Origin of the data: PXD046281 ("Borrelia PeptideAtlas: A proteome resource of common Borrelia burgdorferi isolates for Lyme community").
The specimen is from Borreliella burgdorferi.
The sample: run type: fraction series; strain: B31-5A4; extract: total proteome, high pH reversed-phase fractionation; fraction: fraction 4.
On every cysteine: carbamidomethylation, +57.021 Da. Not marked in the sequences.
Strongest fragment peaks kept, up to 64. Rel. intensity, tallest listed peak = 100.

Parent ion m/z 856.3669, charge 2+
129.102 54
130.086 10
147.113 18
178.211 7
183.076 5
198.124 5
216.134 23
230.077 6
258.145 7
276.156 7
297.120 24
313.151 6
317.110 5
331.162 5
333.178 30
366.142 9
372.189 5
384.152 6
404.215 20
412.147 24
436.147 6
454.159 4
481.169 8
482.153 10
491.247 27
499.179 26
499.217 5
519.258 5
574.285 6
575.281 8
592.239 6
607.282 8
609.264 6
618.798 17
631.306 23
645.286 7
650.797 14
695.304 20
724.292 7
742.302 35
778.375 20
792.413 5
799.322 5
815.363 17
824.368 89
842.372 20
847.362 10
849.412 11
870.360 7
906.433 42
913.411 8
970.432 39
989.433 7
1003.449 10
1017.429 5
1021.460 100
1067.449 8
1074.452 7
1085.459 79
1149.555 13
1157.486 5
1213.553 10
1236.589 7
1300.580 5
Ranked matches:
1. (-17.03)-QANDSKN(+0.98)GAFGM(+15.99)SAGEK: secure, 99%
Formula: C69H106N20O29S | Error: +2.2 ppm | Matched intensity: 92% | Backbone bonds with an ion: 15 of 16 | Stretches of unproven order: Q1-A2
Fragment ions: 129.102 is y(1)-H2O+, 130.086 is y(1)-NH3+, 147.113 is y(1)+, 183.076 is b(2)+, 198.124 is SK-H2O internal, 216.134 is SK internal, 230.077 is ND internal, 258.145 is y(2)-H2O+, 276.156 is y(2)+, 297.120 is b(3)+, 313.151 is DSK-H2O internal, 317.110 is NDS internal, 331.162 is DSK internal, 333.178 is y(3)+, 372.189 is KN(+0.98)GA internal, 384.152 is a(4)+, 404.215 is y(4)+, 412.147 is b(4)+, 481.169 is b(5)-H2O+, 482.153 is b(5)-NH3+, 491.247 is y(5)+, 499.179 is b(5)+, 574.285 is y(6)-CH4SO+, 575.281 is y(12)-CH4SO++, 607.282 is y(12)++, 609.264 is b(6)-H2O+, 618.798 is y(13)-CH4SO++, 631.306 is y(7)-CH4SO+, 650.797 is y(13)++, 695.304 is y(7)+, 724.292 is b(7)-H2O+, 742.302 is b(7)+, 778.375 is y(8)-CH4SO+, 799.322 is b(8)+, 824.368 is y(8)-H2O+, 842.372 is y(8)+, 847.362 is p-H2O++, 849.412 is y(9)-CH4SO+, 870.360 is b(9)+, 906.433 is y(10)-CH4SO+, 913.411 is y(9)+, 970.432 is y(10)+, 989.433 is a(10)+, 1017.429 is b(10)+, 1021.460 is y(11)-CH4SO+, 1067.449 is y(11)-H2O+, 1074.452 is b(11)+, 1085.459 is y(11)+, 1149.555 is y(12)-CH4SO+, 1157.486 is b(12)-CH4SO+, 1213.553 is y(12)+, 1236.589 is y(13)-CH4SO+, 1300.580 is y(13)+